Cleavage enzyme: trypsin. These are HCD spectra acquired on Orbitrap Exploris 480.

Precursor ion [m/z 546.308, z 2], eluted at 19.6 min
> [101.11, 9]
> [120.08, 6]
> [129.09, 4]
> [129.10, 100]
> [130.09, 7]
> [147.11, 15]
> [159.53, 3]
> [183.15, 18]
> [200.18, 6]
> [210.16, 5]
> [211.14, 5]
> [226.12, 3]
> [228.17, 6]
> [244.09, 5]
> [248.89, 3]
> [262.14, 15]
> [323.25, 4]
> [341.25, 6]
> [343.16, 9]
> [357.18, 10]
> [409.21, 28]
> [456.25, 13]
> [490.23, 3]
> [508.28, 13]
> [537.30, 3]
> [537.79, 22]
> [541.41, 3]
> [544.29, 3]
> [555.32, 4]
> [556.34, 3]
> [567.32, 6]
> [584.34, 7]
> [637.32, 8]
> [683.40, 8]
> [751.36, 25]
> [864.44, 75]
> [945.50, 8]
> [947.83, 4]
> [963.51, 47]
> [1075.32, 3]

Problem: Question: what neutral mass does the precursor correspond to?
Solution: From (m/z − 1.00728) × 2 we get 1090.601 Da.

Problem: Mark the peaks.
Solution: 147.11 (y1+), 262.14 (y2+), 409.21 (y3+), 508.28 (y4+), 637.32 (y5+), 751.36 (y6+), 864.44 (y7+), 963.51 (y8+), 228.17 (b2+), 341.25 (b3+), 584.34 (b5+), 683.40 (b6+), 945.50 (b8+), 129.10 (y1-H2O+), 130.09 (y1-NH3+), 210.16 (b2-H2O+), 211.14 (b2-NH3+), 323.25 (b3-H2O+), 567.32 (b5-NH3+), 101.11 (a1+), 200.18 (a2+), 556.34 (a5+), 537.30 (precursor-H2O++), 537.79 (precursor-NH3++), 244.09 (internal-NE), 343.16 (internal-NEV), 357.18 (internal-INE), 456.25 (internal-VINE), 490.23 (internal-NEVF), 120.08 (Imm-F)

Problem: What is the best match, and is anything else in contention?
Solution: KVINEVFDK, confident

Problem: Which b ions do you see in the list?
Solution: b2, b3, b5, b6 and b8.

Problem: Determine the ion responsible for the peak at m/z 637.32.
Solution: At m/z 637.32: y5+, corresponding to the last 5 residues (EVFDK), charge 1+.